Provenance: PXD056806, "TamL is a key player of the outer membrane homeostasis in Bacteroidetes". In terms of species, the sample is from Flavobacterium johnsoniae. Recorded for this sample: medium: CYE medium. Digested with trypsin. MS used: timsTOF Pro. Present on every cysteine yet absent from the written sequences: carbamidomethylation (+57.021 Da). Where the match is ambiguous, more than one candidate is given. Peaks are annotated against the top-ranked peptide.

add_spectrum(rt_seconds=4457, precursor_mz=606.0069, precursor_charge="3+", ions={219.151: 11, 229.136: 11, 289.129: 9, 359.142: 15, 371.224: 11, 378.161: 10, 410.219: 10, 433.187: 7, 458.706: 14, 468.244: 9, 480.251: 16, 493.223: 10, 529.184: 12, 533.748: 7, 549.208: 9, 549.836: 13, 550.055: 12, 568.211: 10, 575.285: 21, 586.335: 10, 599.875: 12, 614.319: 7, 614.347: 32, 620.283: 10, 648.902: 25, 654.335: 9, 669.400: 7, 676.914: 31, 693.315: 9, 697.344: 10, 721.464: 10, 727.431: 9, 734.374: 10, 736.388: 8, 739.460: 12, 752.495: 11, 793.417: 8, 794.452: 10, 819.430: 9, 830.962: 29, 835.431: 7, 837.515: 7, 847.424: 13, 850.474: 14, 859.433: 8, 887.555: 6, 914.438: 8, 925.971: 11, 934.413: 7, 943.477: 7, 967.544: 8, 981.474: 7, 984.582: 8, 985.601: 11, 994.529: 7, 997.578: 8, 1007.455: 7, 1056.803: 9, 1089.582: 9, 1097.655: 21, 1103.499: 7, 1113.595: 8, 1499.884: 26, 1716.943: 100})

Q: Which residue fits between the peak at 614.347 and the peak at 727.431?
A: The peaks are 113.084 apart, matching leucine or isoleucine (L/I) with residue mass 113.084.

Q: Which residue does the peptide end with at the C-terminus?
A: Lysine (K).

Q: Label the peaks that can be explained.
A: {"614.347": "y6", "727.431": "y7 +I", "984.582": "y9 +EK", "1097.655": "y10 +L", "676.914": "y13(2+) +GVV", "1499.884": "y14 +F", "1716.943": "y16 +GC", "620.283": "b6", "1089.582": "b10", "837.515": "y8-18", "967.544": "y9-17", "850.474": "y16-17(2+)", "943.477": "b9-18", "734.374": "b14-18(2+)", "289.129": "a3", "468.244": "internal PADLA"}

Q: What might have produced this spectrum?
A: VGCFGVVLEKIPADLAK
Chance of being right: 99%

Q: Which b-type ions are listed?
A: b6 and b10.